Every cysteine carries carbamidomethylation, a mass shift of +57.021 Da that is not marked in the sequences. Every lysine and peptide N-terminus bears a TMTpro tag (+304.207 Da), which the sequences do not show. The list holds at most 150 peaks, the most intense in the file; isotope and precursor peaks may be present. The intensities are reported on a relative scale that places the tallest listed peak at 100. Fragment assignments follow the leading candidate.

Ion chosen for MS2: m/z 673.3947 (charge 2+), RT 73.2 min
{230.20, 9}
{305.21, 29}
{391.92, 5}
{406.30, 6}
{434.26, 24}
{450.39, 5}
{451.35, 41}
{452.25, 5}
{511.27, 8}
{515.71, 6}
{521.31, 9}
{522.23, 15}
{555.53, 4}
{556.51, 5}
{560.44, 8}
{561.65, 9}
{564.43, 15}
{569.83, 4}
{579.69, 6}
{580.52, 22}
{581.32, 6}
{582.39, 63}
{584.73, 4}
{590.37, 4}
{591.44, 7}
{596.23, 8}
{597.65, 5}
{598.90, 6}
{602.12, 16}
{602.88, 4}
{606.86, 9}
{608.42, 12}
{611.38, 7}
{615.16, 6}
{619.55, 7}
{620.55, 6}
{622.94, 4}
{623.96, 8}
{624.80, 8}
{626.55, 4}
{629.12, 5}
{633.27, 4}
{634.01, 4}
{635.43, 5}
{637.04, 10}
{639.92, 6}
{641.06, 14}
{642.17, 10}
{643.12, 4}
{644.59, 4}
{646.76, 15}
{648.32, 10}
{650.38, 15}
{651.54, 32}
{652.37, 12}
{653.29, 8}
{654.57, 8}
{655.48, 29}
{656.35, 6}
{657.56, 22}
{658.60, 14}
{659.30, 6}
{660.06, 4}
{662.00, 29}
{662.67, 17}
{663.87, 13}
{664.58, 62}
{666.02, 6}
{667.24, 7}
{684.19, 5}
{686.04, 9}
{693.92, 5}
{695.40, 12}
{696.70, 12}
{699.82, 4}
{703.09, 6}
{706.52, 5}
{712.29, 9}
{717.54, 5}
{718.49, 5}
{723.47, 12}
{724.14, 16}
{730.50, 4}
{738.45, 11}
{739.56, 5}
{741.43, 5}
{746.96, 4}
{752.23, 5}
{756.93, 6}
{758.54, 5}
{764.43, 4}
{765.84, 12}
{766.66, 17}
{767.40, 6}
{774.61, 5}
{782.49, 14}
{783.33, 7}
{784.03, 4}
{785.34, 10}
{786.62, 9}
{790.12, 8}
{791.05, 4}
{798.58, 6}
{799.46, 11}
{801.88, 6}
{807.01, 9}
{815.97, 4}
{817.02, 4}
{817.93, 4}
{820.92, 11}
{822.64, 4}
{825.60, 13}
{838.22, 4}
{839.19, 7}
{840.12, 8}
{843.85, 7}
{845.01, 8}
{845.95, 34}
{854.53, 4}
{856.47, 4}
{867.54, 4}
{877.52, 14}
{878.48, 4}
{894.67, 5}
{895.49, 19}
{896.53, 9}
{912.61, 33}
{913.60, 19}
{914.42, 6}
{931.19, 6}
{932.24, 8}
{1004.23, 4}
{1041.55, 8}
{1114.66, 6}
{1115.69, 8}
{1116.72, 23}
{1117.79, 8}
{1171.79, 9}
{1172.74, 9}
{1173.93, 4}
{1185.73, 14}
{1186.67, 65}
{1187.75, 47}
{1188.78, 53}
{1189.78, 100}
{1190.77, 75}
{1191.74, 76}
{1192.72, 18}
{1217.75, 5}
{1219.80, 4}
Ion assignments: 451.35 y1; 564.43 y2; 651.54 y3; 738.45 y4; 825.60 y5; 912.61 y6; 434.26 b1; 521.31 b2; 608.42 b3; 695.40 b4; 782.49 b5; 895.49 b6; 590.37 b3-H2O; 764.43 b5-H2O; 877.52 b6-H2O; 406.30 a1; 664.58 precursor-H2O++; 452.25 y1 iso1; 652.37 y3 iso1; 739.56 y4 iso1; 783.33 b5 iso1; 878.48 b6-H2O iso1; 896.53 b6 iso1; 913.60 y6 iso1
Candidate: ESSSSLK, probability 0.98
Modifications: only the fixed ones
Elemental formula: C45[13C]14H102N10[15N]4O20
Calculated monoisotopic mass: 1344.7746 Da
Error: +0.2 ppm
Explained intensity: 21%
Cleavages seen: 6 of 6
Observed mass: 1344.775 Da
Residues the ladder does not order: none

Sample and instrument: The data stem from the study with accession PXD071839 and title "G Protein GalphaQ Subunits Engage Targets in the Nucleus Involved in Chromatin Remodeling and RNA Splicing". Organism: Homo sapiens. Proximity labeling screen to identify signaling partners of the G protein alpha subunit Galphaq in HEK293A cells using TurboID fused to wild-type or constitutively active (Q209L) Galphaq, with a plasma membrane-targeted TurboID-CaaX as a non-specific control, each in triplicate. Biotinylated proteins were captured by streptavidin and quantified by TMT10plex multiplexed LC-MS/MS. Sample conditions: strain: HEK293A; material: cells; extract: streptavidin pulldown of biotinylated proteins; multiplexed conditions: Galphaq(Q209L)-TurboID, Galphaq(wild type)-TurboID, TurboID-CaaX control. Enzymatic digestion was performed using trypsin. Instrument used: Orbitrap Fusion. Fragmentation used: CID. Fragment masses are of low resolution, good to about 0.5 m/z.